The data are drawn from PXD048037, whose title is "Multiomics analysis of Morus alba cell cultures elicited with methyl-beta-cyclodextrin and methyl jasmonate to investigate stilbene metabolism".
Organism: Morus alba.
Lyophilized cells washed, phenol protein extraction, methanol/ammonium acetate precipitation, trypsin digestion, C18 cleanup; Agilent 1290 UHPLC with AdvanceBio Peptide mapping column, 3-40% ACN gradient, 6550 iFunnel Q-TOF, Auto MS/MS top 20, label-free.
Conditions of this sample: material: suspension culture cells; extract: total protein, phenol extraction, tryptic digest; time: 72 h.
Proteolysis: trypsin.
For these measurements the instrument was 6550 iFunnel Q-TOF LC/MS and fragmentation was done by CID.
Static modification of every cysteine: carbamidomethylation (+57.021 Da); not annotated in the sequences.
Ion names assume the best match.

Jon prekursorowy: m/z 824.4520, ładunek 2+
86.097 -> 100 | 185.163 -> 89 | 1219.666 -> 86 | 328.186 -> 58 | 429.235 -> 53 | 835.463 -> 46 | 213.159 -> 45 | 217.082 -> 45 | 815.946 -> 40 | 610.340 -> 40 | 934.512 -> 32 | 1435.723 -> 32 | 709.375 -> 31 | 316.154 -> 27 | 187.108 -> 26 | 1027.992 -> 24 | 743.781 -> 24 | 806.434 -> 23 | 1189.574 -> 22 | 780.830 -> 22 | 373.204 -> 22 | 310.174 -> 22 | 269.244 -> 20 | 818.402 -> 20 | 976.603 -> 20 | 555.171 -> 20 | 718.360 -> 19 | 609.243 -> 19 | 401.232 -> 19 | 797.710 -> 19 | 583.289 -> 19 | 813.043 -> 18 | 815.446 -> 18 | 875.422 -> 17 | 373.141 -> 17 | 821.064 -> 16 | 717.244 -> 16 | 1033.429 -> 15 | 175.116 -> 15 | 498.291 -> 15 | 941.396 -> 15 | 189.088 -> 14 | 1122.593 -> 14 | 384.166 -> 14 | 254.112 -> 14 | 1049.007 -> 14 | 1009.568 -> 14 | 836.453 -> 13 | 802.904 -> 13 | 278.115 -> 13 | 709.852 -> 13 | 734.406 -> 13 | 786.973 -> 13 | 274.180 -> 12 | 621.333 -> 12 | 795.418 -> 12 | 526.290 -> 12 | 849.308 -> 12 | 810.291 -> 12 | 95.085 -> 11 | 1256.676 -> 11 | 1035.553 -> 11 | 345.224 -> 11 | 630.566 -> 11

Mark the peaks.
y1 +R at 175.116; y3 +AV at 345.224; y5 +FE at 621.333; y6 +I at 734.406; y7 +T at 835.463; y10 +STV at 1122.593; y11 +P at 1219.666; y11^2 at 610.340; y13 +N(+0.98)T at 1435.723; b2 +LV at 213.159; b3 +N(+0.98) at 328.186; b4 +T at 429.235; b5 +P at 526.290; y13-H2O^2 at 709.375; y13-NH3^2 at 709.852; b3-H2O at 310.174; b8-H2O at 795.418; b10-H2O at 1009.568; a2 at 185.163; a5 at 498.291; prec-H2O^2 at 815.446; prec-NH3^2 at 815.946; internal ST at 189.088; internal N(+0.98)T at 217.082; imm L/I at 86.097

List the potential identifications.
LVN(+0.98)TPSTVTIFEAVR (near certain, 99%)